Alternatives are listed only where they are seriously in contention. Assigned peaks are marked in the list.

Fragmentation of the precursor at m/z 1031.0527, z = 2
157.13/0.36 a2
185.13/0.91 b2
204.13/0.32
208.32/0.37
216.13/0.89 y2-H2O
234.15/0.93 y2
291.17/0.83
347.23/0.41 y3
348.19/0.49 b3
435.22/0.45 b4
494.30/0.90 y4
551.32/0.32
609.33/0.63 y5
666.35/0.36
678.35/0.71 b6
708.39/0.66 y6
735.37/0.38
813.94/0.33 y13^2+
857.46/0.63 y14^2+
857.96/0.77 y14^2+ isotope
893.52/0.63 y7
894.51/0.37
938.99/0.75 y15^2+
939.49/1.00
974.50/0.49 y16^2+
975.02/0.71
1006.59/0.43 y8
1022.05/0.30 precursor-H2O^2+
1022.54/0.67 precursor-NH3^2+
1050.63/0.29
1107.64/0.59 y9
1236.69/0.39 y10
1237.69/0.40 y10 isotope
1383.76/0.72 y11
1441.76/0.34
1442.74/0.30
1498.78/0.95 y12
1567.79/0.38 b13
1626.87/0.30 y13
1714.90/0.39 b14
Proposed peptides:
- IAYSKDFETLK(cam)VDFLSK - moderate

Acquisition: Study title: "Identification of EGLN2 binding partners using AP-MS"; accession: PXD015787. Organism: Homo sapiens. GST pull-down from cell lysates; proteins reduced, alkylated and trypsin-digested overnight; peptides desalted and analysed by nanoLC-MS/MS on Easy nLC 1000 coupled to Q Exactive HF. Experimental condition: material: cell lysate GST pull-down; extract: GST affinity purification, tryptic peptides. Digestion of the proteins employed trypsin. The peptide ions were fragmented by HCD.